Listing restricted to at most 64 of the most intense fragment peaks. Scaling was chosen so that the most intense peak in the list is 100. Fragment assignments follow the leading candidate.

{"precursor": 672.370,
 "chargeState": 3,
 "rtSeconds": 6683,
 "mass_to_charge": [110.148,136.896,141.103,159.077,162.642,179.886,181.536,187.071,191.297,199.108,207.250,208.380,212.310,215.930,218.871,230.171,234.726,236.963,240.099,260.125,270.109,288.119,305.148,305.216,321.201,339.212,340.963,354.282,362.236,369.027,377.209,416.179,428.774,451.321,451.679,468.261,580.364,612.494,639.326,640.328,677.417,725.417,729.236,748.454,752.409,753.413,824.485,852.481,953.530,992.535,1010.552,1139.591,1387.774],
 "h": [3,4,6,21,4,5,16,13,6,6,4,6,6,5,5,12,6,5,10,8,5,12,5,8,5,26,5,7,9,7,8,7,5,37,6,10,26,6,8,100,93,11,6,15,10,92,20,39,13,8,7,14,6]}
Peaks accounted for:
m/z 159.077: int(TG)
m/z 187.071: int(GE)
m/z 270.109: int(TGE-18)
m/z 288.119: int(TGE)
m/z 305.216: cleaved tag
m/z 339.212: y3^2
m/z 362.236: b1
m/z 416.179: int(TGEQ)
m/z 451.321: y1
m/z 580.364: y2
m/z 640.328: b3
m/z 677.417: y3
m/z 725.417: a4
m/z 748.454: y4
m/z 753.413: b4
m/z 824.485: a5
m/z 852.481: b5
m/z 953.530: b6
m/z 992.535: b7-18
m/z 1010.552: b7
m/z 1139.591: b8
Ranking:
1. [+304.2071]-GYDLVTGEQAPEK[+304.2071]: firm
Modified residues: a TMTpro tag on the N-terminus and a TMTpro tag on K13 | Matched intensity: 73% | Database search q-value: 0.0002 | Order taken from the database: Y2-D3

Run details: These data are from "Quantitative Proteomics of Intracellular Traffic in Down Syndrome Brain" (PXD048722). Material from Mus musculus was analysed. Sample details: strain: Ts65Dn x B6C3F1 offspring; material: cerebral cortex synaptic fraction; extract: Triton-insoluble synaptic fraction. Enzymatic digestion was performed using trypsin. Which instrument? Orbitrap Fusion.